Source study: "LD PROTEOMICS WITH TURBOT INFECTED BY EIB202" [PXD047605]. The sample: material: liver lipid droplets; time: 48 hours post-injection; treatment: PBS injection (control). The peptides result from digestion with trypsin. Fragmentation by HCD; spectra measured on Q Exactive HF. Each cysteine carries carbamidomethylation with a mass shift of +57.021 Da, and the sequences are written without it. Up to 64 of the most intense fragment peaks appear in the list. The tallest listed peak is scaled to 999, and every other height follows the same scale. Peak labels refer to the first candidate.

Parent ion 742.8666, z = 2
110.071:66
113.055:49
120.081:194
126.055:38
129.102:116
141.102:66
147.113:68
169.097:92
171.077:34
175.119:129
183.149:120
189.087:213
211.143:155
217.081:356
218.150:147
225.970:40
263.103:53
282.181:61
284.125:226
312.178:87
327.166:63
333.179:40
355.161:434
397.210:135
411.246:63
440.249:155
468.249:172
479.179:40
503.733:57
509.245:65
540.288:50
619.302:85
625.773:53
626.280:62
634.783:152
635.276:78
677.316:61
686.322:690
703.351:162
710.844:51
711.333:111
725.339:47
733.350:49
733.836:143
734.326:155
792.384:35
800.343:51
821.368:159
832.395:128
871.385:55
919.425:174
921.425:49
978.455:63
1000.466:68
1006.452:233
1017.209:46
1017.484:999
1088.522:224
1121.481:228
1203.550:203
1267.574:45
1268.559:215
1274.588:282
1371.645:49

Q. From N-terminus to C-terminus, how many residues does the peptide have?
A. Its length is 15 residues.

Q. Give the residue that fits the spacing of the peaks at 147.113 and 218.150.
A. The separation is 71.037, consistent with alanine (A) at residue mass 71.037.

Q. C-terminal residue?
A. The residue is lysine (K).

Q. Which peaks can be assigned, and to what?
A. {"129.102": "y1-H2O", "141.102": "internal-PA-CO", "147.113": "y1", "169.097": "internal-PA", "183.149": "a2", "211.143": "b2", "218.150": "y2", "282.181": "b3", "284.125": "internal-PAD", "333.179": "y3", "355.161": "internal-PADA", "397.210": "b4", "440.249": "a5", "468.249": "b5", "509.245": "y10^2", "619.302": "y6", "677.316": "y14-H2O^2", "686.322": "y14^2", "734.326": "y7", "821.368": "y8", "1000.466": "y10-NH3", "1017.484": "y10", "1088.522": "y11", "1203.550": "y12", "1267.574": "b13", "1274.588": "y13", "1371.645": "y14"}

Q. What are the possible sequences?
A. IPADAPVSDANTDAK
Confidence: 0.99
Apparently also in the isolation window: SEFDSSEYEVHR/2 at m/z 742.82, with y1 175.119, b2 217.081, y2 312.178, y3 411.246, b4 479.179, y4 540.288, y5 703.351, y6 832.395, y7 919.425, y8 1006.452, y9 1121.481, y10 1268.559